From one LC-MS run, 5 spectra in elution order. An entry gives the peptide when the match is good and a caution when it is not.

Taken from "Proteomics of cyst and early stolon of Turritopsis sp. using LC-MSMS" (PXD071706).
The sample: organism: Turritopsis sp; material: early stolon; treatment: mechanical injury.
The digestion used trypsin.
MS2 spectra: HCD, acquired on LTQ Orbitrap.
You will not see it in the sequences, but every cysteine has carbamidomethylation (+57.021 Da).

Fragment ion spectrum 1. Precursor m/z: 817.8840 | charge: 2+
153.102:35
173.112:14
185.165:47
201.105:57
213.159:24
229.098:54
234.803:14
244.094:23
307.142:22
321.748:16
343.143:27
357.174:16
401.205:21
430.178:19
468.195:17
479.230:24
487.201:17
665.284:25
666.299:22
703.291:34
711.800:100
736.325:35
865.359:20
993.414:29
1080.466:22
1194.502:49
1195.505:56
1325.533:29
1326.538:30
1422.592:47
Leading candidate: VLPMNSGAEGGE(+14.02)TACK (favoured)
Annotated peaks:
  307.142 y2
  479.230 y4
  736.325 y7
  865.359 y8
  993.414 y10
  1080.466 y11
  1194.502 y12
  1325.533 y13
  1422.592 y14
  711.800 y14++
  213.159 b2
  703.291 y14-NH3++
  185.165 a2
  201.105 PM-CO internal
  229.098 PM internal
  244.094 EGG internal
  343.143 PMN internal
  1195.505 y12 13C
  1326.538 y13 13C

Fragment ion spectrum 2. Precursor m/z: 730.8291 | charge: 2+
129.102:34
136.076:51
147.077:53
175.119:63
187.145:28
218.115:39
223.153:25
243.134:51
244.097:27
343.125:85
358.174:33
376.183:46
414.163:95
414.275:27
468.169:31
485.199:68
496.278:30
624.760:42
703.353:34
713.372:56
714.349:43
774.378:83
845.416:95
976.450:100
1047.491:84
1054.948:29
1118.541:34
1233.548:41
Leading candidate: (+26.02)-SNDAAMAAQEEAAR (probable)
Calculated monoisotopic mass: 1459.6362 Da
Mass error: +5.1 ppm
Share of listed intensity explained: 55%
Bond coverage: 7 of 13
Order not shown by the fragments: S1-N2, A8-A13
Annotated peaks:
  175.119 y1
  774.378 y7
  845.416 y8
  976.450 y9
  1047.491 y10
  1118.541 y11
  1233.548 y12
  343.125 b3
  414.163 b4
  485.199 b5
  468.169 b5-NH3

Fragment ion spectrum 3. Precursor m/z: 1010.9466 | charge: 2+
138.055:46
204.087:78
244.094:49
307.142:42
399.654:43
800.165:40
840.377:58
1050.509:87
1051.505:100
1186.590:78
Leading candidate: GGEYFDNTSPINGQAYCK (uncertain)
Annotated peaks:
  307.142 y2
  840.377 y7
  1050.509 y9
  244.094 b3
  1051.505 y9 13C

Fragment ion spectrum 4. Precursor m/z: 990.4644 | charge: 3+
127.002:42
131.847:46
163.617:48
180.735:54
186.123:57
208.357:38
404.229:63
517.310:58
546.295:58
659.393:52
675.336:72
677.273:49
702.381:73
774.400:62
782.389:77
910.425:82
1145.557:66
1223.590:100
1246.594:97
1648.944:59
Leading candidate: no peptide assigned

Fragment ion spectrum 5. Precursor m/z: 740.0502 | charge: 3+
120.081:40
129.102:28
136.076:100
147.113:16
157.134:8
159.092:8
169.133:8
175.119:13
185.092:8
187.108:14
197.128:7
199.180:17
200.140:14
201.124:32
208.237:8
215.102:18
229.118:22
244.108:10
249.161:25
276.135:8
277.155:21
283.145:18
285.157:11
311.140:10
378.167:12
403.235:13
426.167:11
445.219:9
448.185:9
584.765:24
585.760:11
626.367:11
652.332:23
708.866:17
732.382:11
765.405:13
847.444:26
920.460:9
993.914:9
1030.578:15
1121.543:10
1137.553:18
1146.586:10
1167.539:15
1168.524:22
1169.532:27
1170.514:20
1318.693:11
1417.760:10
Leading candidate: VDYFYIVNDDKIDTLGAQK as its M+1 isotope (probable)
Calculated monoisotopic mass: 2216.1001 Da
Share of listed intensity explained: 36%
Bond coverage: 7 of 18
Order not shown by the fragments: V1-D2, F4-Y5, V7-I12, D13-L15, G16-Q18
Annotated peaks:
  147.113 y1
  403.235 y4
  732.382 y7
  708.866 y13++
  765.405 y14++
  920.460 y16++
  215.102 b2
  378.167 b3
  129.102 y1-H2O
  187.108 a2
  426.167 DYF internal
  120.081 immonium F
  136.076 immonium Y